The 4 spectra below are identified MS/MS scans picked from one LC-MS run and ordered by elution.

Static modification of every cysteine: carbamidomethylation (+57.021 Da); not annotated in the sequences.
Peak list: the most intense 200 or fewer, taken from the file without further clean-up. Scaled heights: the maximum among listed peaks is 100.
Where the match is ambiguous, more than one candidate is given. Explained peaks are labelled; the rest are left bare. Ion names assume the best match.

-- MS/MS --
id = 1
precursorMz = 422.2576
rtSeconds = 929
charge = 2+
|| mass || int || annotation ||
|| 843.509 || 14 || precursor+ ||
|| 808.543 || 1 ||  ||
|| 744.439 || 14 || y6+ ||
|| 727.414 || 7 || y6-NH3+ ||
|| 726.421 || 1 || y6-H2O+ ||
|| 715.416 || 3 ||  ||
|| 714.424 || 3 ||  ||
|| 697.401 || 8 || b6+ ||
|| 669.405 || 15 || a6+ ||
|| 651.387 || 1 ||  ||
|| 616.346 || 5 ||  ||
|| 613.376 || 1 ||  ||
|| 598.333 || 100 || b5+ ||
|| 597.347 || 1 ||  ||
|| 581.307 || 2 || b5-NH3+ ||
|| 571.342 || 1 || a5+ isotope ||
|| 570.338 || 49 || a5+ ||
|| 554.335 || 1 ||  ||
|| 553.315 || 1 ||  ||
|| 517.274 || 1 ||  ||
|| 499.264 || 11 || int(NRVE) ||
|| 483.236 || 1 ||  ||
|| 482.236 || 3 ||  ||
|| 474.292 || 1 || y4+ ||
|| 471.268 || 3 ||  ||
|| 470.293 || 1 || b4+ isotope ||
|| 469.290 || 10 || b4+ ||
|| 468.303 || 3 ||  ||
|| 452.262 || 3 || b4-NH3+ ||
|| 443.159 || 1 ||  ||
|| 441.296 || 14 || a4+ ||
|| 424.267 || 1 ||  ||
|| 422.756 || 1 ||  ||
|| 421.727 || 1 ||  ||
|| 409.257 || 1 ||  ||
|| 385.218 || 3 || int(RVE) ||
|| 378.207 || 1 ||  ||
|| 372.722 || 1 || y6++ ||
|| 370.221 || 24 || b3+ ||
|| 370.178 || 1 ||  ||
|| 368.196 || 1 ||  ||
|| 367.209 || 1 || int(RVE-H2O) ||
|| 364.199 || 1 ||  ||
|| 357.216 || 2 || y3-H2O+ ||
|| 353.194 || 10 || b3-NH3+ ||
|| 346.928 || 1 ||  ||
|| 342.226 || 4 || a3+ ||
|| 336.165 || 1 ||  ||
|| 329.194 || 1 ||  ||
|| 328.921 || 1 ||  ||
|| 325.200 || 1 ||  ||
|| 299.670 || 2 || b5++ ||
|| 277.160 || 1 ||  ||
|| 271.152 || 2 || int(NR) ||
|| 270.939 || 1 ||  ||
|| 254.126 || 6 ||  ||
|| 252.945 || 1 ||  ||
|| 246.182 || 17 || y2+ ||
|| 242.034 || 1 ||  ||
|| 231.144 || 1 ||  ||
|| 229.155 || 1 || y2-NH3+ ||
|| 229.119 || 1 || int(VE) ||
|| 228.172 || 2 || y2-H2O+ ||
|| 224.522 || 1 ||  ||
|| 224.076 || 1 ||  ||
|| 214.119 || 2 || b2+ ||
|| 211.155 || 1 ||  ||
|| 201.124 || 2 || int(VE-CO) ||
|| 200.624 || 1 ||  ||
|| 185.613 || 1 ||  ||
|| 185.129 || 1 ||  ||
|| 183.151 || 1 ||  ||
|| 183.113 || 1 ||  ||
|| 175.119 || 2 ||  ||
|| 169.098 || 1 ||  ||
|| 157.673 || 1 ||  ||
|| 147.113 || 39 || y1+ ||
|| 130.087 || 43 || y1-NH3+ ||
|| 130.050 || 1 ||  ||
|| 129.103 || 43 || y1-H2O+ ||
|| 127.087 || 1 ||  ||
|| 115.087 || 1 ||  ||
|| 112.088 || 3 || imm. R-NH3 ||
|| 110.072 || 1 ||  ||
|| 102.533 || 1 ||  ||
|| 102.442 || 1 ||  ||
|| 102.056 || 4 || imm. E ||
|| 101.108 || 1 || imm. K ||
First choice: VNRVEVK
Match confidence: high, 99%

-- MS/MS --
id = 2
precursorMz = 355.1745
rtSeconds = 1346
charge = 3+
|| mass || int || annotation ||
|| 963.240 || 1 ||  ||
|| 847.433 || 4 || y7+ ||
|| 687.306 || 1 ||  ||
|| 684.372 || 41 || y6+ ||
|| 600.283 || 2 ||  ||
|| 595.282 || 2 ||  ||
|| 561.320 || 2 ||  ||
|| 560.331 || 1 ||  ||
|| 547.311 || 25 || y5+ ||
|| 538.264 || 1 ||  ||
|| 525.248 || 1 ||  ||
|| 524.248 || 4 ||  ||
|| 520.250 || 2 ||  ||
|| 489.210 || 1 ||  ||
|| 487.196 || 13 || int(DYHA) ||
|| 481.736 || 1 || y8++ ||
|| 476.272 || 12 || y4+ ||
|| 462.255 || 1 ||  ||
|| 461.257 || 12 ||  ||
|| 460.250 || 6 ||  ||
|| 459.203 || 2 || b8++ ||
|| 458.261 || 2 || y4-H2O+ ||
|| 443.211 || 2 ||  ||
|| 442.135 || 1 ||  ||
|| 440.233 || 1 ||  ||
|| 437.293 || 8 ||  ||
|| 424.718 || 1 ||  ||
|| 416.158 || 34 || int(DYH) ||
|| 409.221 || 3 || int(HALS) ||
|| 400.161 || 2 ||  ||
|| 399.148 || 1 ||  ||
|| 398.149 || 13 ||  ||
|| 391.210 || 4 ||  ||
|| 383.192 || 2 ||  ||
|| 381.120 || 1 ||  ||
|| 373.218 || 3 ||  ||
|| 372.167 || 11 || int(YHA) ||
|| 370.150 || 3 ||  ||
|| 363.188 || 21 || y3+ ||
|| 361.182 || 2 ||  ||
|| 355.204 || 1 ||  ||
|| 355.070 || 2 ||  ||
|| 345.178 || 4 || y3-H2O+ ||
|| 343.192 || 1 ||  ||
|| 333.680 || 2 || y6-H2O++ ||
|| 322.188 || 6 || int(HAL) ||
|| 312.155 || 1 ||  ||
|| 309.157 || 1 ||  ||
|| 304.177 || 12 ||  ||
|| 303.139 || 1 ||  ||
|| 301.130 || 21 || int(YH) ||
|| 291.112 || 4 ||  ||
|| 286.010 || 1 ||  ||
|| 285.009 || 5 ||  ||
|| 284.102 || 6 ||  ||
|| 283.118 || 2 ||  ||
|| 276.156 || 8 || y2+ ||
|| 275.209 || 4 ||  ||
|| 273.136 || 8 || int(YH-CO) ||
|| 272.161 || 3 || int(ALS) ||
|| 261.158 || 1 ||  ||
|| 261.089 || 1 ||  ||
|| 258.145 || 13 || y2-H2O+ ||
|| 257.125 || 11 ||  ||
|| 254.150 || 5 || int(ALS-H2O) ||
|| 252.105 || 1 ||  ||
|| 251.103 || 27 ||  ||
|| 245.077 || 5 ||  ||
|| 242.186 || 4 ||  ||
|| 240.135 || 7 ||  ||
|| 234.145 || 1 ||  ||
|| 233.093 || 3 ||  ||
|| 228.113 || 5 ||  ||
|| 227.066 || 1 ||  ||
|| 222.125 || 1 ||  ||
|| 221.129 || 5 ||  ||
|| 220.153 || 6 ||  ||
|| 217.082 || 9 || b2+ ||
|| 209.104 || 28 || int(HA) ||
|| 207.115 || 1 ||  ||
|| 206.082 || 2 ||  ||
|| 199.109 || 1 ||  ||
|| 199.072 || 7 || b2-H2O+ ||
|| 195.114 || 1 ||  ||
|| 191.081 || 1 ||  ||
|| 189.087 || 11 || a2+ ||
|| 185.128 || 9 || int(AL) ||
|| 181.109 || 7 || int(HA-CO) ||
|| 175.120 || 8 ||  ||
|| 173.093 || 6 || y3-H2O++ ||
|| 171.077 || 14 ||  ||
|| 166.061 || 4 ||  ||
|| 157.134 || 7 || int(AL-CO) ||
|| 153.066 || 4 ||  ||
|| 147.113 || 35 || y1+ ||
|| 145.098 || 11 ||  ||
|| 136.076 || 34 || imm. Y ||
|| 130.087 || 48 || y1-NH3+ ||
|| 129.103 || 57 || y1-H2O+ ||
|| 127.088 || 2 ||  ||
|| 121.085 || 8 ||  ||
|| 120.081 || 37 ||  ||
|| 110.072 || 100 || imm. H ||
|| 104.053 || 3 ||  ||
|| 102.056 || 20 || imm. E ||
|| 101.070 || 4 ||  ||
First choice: TDYHALSEK
Match confidence: high, 99%

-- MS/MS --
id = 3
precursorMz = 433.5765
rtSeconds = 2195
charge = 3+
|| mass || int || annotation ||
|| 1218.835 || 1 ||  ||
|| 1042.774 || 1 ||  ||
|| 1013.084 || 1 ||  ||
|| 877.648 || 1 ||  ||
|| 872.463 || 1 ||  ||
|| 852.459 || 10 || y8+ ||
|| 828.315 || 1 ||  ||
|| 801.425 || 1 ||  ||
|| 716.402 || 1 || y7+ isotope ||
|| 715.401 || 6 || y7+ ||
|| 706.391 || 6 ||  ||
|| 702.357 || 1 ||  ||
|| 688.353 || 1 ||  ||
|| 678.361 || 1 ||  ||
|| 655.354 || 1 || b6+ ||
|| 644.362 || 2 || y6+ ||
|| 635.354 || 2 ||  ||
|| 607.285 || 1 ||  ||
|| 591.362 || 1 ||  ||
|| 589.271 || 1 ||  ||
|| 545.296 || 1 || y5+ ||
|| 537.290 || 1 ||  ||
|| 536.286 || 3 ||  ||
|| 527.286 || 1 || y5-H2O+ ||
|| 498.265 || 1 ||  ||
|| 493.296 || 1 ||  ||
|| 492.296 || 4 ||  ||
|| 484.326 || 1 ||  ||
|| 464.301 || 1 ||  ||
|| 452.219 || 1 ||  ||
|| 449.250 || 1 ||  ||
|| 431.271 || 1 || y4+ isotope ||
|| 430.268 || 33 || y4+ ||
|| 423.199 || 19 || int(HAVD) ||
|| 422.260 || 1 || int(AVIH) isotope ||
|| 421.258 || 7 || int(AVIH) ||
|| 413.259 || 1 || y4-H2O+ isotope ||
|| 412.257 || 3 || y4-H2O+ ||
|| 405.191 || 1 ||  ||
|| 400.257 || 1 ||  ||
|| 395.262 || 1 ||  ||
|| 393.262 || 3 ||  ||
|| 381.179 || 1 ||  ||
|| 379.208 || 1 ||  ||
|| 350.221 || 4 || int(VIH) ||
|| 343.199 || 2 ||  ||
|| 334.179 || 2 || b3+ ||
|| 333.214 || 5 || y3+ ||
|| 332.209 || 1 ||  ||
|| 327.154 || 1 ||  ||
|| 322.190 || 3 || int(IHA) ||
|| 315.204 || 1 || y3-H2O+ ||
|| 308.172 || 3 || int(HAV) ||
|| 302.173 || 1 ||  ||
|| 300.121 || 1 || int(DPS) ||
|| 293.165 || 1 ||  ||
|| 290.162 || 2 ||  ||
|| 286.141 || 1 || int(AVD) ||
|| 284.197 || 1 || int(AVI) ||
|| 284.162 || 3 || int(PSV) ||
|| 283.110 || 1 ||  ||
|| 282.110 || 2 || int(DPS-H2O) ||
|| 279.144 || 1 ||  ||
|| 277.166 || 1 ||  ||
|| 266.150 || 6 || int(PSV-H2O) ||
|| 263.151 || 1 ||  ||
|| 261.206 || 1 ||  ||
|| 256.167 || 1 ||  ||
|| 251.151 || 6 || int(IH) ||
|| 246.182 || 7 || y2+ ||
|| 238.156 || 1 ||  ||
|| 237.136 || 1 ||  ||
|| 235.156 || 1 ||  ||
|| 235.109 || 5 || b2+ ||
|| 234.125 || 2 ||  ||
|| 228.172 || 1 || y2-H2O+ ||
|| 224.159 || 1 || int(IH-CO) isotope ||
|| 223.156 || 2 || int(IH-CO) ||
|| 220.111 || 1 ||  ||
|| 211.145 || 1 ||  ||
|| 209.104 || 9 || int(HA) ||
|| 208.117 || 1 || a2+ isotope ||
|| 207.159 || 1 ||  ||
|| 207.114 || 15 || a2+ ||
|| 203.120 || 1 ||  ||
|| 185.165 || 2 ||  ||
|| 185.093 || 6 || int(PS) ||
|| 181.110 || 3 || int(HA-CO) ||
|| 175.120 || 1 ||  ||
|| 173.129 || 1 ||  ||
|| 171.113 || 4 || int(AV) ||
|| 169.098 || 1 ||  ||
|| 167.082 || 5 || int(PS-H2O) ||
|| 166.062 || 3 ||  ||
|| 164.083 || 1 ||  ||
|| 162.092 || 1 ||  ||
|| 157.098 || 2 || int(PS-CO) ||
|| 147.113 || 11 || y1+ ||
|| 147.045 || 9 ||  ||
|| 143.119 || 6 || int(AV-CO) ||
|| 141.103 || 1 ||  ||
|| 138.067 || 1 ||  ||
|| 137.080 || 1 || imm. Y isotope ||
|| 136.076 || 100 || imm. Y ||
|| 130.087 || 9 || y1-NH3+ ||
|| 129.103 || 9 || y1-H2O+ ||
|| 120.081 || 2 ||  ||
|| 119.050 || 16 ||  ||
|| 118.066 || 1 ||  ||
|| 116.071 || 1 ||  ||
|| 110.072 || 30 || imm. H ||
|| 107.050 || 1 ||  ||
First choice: YAVIHAVDPSVK
Match confidence: high, 99%

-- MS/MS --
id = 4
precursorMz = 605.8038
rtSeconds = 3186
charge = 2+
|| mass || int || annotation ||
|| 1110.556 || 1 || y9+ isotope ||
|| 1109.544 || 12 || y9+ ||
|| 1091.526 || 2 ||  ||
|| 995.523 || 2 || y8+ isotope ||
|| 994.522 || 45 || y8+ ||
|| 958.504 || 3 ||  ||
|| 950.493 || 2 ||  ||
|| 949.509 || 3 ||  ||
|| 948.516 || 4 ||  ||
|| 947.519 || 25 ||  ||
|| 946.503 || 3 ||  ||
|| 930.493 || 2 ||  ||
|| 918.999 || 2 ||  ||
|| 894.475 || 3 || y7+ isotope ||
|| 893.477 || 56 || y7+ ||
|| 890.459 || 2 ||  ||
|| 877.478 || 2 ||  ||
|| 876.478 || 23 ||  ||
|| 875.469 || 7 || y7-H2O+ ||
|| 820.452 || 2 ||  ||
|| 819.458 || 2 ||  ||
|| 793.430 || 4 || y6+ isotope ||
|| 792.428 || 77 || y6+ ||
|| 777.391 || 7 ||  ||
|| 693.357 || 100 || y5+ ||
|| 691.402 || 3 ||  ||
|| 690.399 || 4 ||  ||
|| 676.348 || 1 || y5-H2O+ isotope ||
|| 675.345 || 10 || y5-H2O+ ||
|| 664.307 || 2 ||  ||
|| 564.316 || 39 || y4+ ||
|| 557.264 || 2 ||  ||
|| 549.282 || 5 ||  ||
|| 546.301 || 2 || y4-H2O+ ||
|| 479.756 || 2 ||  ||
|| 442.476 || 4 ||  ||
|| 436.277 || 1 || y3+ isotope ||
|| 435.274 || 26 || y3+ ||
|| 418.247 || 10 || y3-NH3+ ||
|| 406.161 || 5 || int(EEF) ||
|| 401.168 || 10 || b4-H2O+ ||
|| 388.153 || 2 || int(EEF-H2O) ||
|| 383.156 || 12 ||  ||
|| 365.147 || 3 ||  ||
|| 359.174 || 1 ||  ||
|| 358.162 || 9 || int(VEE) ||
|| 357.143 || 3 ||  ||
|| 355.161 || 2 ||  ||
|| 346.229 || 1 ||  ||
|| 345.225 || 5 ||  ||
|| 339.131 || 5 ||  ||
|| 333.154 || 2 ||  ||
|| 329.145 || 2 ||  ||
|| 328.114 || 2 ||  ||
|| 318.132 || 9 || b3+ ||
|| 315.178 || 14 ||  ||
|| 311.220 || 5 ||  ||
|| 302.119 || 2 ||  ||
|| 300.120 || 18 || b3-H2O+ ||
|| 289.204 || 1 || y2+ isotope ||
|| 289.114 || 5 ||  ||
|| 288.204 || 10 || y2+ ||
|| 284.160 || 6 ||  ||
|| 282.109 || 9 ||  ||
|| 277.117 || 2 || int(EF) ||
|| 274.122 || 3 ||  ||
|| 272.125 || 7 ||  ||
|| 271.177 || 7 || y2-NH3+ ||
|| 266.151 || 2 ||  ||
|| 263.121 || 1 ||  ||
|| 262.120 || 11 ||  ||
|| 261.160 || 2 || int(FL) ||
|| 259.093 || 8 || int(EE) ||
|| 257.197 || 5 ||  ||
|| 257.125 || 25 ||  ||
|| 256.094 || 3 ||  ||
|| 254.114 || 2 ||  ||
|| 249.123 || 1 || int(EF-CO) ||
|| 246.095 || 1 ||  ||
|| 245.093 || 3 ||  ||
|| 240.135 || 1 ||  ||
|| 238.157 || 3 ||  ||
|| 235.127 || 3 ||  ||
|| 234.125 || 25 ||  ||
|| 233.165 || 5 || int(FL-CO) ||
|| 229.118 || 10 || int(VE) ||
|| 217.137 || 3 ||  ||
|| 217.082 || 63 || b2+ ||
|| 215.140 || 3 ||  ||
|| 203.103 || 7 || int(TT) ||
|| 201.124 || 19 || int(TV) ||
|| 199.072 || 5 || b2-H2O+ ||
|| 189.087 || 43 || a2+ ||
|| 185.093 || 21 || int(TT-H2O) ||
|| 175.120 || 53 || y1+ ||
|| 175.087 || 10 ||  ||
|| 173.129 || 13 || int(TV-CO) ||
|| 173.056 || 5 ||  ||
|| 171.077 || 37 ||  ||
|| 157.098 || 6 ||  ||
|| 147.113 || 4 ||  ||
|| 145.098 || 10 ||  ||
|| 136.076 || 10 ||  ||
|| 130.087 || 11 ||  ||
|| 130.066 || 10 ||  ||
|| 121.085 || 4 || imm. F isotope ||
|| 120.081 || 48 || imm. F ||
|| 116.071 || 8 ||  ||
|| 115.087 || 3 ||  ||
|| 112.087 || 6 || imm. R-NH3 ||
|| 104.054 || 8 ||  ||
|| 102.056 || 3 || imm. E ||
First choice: TDTTVEEFLR
Match confidence: high, 99%

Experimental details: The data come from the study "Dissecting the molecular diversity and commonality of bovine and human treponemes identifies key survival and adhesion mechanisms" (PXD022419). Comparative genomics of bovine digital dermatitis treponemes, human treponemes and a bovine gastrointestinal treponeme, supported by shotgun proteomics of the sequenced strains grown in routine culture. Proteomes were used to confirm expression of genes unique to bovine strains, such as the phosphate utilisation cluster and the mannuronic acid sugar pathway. Digest: trypsin. Spectra from Q Exactive.